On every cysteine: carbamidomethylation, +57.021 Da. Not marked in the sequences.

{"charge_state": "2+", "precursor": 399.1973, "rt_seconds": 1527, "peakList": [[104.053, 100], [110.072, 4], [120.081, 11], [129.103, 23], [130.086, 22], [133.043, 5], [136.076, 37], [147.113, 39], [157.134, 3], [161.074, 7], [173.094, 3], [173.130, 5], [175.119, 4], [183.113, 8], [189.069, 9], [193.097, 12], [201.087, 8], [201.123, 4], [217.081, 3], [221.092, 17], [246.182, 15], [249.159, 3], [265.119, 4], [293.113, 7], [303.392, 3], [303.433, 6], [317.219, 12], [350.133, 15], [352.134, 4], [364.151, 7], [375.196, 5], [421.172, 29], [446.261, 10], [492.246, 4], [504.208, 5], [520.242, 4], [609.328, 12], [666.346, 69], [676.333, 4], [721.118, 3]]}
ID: MGYEGLK
P(correct): 0.99
Modified residues: none; Precursor error: +1.4 ppm; Explained intensity: 73%; Cleavages seen: 5 of 6; From protein: Neuroserpin (Serpini1, O35684); Specificity: one end was not made by the enzyme; Order not fixed by the main ion series: G5-L6
Matched peaks:
y1	147.113
y3	317.219
y4	446.261
y5	609.328
y6	666.346
b2	189.069
b3	352.134
y1-18	129.103
y1-17	130.086
a2	161.074
GY-28 internal	193.097
GY internal	221.092
YE-28 internal	265.119
YE internal	293.113
GYE internal	350.133
M immonium	104.053
Y immonium	136.076

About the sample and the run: Organisms in this study: Homo sapiens and Mus musculus. Metagenome-informed metaproteomics of stool and mucosa was used to profile host, dietary and microbial proteins together in mice and humans under colonization, diet changes, antibiotic perturbation and inflammation. These runs are mouse stool samples taken at different days of an antibiotic (ampicillin) perturbation. Protein cleavage by trypsin. Fragmentation = HCD.